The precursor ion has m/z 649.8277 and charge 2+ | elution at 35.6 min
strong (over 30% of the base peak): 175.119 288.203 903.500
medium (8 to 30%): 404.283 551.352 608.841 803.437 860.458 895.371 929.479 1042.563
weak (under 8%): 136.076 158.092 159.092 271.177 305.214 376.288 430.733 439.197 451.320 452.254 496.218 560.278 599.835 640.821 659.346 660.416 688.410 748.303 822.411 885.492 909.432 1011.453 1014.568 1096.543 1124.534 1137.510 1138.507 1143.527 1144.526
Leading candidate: (+304.21)-VFHDGC(+47.98)LR
Posterior probability: 90%
Modified residues: a TMTpro tag on the N-terminus and trioxidation on C6
Chemical formula: C49[13C]7H88N14[15N]2O17S
Monoisotopic mass: 1297.6410 Da
Explained intensity: 67%
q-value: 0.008
Source protein: PHD finger protein 24 (Phf24, Q80TL4)
Taxon: Mus musculus
Observed mass: 1297.641 Da
Stretches of unproven order: none
Peaks accounted for: 158.092 is y(1)-NH3; 175.119 is y(1); 271.177 is y(2)-NH3; 288.203 is y(2); 305.214 is tag ion; 376.288 is a(1); 404.283 is b(1); 430.733 is b(5)++; 439.197 is y(3); 496.218 is y(4); 551.352 is b(2); 640.821 is parent-H2O++; 660.416 is a(3); 688.410 is b(3); 748.303 is y(6); 803.437 is b(4); 860.458 is b(5); 895.371 is y(7); 1011.453 is b(6); 1096.543 is a(7); 1124.534 is b(7)

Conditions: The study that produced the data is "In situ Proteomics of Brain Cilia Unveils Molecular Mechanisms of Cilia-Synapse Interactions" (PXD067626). The sample was prepared from Mus musculus. Sample details: extract: streptavidin-enriched biotinylated proteins; fraction: fraction 4. Proteolysis: trypsin. MS/MS fragmentation: HCD.